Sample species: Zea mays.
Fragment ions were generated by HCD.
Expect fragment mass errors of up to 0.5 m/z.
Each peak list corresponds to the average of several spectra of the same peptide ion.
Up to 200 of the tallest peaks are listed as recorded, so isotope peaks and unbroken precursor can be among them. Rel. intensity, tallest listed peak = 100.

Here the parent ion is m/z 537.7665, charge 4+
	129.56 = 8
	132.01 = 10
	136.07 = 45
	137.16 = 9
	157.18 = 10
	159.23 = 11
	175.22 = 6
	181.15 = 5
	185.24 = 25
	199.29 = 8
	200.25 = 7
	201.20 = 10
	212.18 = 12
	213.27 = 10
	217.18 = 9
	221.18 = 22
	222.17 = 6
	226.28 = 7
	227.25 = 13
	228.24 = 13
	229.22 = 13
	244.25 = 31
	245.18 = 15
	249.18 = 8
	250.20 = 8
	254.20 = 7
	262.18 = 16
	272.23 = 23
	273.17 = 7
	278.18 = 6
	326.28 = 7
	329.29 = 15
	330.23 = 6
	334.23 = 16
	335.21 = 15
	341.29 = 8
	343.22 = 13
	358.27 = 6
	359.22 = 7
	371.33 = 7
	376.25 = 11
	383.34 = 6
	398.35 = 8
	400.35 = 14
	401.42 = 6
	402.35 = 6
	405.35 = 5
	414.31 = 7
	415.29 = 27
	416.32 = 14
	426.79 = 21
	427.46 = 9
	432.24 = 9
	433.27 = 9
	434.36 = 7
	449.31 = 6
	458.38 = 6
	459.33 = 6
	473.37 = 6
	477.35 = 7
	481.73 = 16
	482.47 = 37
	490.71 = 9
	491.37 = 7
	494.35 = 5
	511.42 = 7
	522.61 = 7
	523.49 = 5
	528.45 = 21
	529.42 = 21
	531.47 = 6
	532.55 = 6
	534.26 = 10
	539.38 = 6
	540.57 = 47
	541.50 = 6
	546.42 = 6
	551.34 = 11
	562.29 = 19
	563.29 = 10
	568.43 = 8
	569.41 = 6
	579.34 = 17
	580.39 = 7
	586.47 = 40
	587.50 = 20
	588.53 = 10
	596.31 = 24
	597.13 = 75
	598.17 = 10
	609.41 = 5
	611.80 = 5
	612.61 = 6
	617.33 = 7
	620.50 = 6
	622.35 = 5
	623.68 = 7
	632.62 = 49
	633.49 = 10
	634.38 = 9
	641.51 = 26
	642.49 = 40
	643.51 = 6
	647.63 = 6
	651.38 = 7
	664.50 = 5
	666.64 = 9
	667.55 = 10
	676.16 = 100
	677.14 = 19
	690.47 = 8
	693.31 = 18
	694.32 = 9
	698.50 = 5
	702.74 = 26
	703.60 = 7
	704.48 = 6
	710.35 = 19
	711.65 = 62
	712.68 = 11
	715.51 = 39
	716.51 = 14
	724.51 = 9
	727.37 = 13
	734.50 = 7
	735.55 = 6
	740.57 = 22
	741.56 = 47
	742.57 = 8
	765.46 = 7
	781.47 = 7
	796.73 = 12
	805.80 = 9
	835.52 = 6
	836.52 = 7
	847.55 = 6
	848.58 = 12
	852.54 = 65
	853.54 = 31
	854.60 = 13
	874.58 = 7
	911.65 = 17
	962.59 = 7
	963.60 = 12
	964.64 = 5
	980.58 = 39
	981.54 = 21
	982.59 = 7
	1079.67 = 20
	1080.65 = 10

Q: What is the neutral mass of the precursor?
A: Taking the proton mass 1.00728 off the m/z and then multiplying by 4 gives 2147.037 Da.

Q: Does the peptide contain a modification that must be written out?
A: Modifications to report: none.

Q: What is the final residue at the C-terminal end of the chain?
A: That is lysine (K).

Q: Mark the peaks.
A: y2 +PK at 244.25, y3 +R at 400.35, y4 +W at 586.47, y5 +E at 715.51, y6 +H at 852.54, y7 +Q at 980.58, y8 +V at 1079.67, y8^2 at 540.57, y9^2 +L at 597.13, y10^2 +A at 632.62, y11^2 +S at 676.16, y12^2 +A at 711.65, b2 +FN at 262.18, b3 +N at 376.25, b5 +YG at 596.31, b6 +M at 727.37, y2-NH3 at 227.25, y3-NH3 at 383.34, y4-H2O at 568.43, y6-NH3 at 835.52, y7-H2O at 962.59, y7-NH3 at 963.60, b3-NH3 at 359.22, b5-NH3 at 579.34, b6-NH3 at 710.35, imm(Y) at 136.07, imm(W) at 159.23, b5-NH3 M+1 at 580.39, y4 M+1 at 587.50, y5 M+1 at 716.51, y6 M+1 at 853.54, y7-NH3 M+1 at 964.64, y7 M+1 at 981.54, y8 M+1 at 1080.65

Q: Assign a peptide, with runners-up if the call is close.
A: FNNYGMASALVQHEWRPK
Estimated confidence: confident, 99%
Could also be: none

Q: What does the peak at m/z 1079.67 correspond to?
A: Ion: y8. m/z: 1079.67. Corresponds to the last 8 residues (VQHEWRPK), charge 1+.

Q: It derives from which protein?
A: Outer plastidial membrane protein porin (POR1, P42057), residues 232 to 249.